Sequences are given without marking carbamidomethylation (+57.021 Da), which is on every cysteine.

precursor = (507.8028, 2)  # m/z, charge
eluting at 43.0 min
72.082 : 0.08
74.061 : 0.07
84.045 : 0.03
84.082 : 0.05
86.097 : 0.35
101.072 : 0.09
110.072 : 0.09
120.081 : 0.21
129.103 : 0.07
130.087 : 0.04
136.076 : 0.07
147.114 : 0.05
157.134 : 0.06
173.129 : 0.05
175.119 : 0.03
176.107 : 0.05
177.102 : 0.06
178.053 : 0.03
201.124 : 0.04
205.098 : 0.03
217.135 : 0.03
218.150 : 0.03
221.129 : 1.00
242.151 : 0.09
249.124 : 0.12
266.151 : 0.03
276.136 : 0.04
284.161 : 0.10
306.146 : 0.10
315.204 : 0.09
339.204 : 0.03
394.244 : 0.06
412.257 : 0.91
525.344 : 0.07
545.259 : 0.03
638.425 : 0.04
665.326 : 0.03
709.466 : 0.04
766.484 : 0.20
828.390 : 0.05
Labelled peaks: 147.11 [y1+ +K] | 218.15 [y2+ +A] | 315.20 [y3+ +P] | 412.26 [y4+ +P] | 525.34 [y5+ +L] | 638.43 [y6+ +L] | 709.47 [y7+ +A] | 766.48 [y8+ +G] | 249.12 [b2+ +TF] | 306.15 [b3+ +G] | 129.10 [y1-H2O+] | 130.09 [y1-NH3+] | 201.12 [y2-NH3+] | 394.24 [y4-H2O+] | 74.06 [a1+] | 221.13 [a2+] | 177.10 [int FG-CO] | 205.10 [int FG] | 242.15 [int GAL] | 266.15 [int PPA] | 276.14 [int FGA] | 84.08 [immonium K-NH3] | 86.10 [immonium L/I] | 120.08 [immonium F]
Assignment: TFGALLPPAK
Probability correct: 99%
PTMs: none | Chemical formula: C49H79N11O12 | Calculated mass: 1013.5910 Da | Matched intensity: 82% | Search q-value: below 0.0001 | Measured neutral mass: 1013.591 Da | Order taken from the database: T1-F2

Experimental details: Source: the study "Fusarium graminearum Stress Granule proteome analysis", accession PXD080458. The biological material was derived from Fusarium graminearum. Experimental condition: extract: stress granule-enriched fraction. The proteins had been digested by trypsin. The instrument in this experiment was Q Exactive.